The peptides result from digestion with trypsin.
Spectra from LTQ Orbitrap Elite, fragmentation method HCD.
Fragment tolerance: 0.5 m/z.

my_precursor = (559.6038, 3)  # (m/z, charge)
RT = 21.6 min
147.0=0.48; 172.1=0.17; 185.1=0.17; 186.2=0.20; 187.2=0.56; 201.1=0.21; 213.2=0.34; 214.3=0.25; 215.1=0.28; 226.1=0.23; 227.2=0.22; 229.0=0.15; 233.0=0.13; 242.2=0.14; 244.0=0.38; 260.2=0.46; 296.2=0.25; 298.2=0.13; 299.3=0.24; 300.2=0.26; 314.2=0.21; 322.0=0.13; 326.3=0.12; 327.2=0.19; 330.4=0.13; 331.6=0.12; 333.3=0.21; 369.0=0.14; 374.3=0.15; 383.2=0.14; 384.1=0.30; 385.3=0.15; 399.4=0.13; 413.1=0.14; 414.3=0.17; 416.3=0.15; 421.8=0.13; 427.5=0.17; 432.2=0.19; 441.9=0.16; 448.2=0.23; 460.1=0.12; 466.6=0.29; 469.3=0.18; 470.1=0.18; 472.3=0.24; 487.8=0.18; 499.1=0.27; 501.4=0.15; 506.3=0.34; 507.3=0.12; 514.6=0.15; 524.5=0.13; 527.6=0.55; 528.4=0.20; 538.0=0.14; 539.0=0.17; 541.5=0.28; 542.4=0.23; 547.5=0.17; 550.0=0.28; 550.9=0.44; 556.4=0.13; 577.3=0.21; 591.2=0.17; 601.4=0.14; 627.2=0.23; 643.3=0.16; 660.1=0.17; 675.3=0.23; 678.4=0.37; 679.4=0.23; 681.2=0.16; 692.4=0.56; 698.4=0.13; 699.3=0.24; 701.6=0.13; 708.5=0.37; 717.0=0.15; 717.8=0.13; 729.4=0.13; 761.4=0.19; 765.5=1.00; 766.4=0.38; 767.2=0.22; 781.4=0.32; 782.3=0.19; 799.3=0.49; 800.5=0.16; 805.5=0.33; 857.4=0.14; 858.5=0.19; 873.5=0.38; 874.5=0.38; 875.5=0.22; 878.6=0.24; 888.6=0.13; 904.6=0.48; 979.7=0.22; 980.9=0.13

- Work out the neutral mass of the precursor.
  1675.790 Da; that is (m/z − 1.00728) times 3.

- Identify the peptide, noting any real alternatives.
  {"AGDPGNDATLSTESTIK": "99%"}

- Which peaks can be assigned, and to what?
  y1: 147.0
y2-18: 242.2
b3: 244.0
y2: 260.2
y4: 448.2
b12^2+: 550.9
y5: 577.3
b7: 627.2
y6: 678.4
b8: 698.4
y7: 765.5
y7 M+1: 766.4
b9: 799.3
b9 M+1: 800.5

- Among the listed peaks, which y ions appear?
  y1, y2, y4, y5, y6 and y7.